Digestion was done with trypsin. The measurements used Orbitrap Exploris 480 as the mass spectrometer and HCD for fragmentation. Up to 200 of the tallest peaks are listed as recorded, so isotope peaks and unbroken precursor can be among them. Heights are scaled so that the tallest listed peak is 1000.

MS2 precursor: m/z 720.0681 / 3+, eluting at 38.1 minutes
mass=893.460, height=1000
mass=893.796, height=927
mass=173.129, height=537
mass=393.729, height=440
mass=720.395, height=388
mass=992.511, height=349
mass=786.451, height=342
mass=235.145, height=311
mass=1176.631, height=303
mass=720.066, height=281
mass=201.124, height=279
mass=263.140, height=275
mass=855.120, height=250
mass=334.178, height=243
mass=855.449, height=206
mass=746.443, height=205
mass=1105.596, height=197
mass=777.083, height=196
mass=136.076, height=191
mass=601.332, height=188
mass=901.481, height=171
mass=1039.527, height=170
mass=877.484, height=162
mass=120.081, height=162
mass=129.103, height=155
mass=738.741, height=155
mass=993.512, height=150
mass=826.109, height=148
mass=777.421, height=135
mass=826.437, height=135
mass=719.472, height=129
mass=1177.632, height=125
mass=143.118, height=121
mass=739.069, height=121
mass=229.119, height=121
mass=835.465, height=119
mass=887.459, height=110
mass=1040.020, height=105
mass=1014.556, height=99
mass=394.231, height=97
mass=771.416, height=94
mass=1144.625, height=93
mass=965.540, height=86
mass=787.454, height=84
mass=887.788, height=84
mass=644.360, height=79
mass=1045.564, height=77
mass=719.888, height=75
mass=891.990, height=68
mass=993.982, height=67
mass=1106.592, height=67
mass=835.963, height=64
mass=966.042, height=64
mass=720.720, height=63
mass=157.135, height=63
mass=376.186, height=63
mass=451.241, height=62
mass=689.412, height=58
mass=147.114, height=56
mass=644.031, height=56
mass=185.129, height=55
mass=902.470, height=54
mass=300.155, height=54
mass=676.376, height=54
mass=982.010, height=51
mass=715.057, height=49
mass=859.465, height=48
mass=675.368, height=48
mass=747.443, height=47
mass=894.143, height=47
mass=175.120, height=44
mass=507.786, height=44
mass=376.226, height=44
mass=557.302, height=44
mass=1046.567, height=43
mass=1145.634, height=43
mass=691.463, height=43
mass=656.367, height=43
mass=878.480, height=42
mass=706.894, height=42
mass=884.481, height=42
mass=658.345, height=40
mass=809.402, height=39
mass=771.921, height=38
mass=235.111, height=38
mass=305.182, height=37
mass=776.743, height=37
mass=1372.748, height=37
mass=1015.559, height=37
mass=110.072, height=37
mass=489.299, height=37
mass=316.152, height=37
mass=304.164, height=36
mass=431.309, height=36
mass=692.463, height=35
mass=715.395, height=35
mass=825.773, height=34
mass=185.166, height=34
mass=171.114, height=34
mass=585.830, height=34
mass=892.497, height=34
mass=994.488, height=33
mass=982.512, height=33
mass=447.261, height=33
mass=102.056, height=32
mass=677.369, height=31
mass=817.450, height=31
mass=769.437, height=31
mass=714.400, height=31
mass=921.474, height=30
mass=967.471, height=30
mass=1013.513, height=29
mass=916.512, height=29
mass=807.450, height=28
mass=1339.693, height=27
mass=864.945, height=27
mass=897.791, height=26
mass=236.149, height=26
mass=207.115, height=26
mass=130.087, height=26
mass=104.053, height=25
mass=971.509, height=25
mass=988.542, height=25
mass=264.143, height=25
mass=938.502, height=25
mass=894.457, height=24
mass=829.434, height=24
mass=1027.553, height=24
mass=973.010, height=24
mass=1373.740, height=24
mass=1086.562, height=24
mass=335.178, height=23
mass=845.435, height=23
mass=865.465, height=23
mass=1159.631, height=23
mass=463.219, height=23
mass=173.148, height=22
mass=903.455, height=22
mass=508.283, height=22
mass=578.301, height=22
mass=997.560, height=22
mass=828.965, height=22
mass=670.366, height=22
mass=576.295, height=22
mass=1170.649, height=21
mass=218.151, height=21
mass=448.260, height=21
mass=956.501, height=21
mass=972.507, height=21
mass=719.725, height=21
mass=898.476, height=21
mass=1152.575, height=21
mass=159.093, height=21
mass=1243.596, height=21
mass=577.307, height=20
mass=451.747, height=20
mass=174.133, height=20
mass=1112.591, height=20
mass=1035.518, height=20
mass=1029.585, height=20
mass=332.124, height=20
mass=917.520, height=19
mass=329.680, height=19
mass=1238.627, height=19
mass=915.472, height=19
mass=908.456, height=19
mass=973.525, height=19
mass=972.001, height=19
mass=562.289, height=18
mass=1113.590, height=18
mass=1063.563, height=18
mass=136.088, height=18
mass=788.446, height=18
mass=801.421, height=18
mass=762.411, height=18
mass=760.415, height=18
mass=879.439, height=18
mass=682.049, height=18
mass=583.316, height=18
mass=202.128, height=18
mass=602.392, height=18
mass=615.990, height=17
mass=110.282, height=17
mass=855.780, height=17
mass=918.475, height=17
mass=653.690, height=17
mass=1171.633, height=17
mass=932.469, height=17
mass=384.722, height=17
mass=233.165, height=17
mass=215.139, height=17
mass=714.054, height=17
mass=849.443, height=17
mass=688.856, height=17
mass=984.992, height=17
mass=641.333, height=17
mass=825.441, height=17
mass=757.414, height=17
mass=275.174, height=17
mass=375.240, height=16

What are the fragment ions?
102.056 immonium E
120.081 immonium F
129.103 y1-H2O
130.087 y1-NH3
147.114 y1
201.124 a2
202.128 a2 iso1
229.119 b2
300.155 internal LEG
376.186 b3
384.722 y6-H2O++
393.729 y6++
394.231 y6++ iso1
431.309 y3
451.241 y7++
507.786 y8++
508.283 y8++ iso1
577.307 y10-NH3++
585.830 y10++
644.031 y16+++
644.360 y16+++ iso1
706.894 y12++
714.054 precursor-H2O+++
714.400 precursor-NH3+++
720.066 precursor+++
720.395 precursor+++ iso1
762.411 y13-H2O++
769.437 y6-NH3
771.416 y13++
771.921 y13++ iso1
786.451 y6
787.454 y6 iso1
835.465 y14++
835.963 y14++ iso1
891.990 y15++
892.497 y15++ iso1
901.481 y7
965.540 y16++
966.042 y16++ iso1
971.509 b8-NH3
972.507 b8-NH3 iso1
988.542 b8
1014.556 y8
1015.559 y8 iso1
1027.553 b9-H2O
1045.564 b9
1046.567 b9 iso1
1144.625 b10
1145.634 b10 iso1
1170.649 y10
1372.748 b12
1373.740 b12 iso1

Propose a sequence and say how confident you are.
{"DIFLKELEGVIDPEEKRK": "99%"}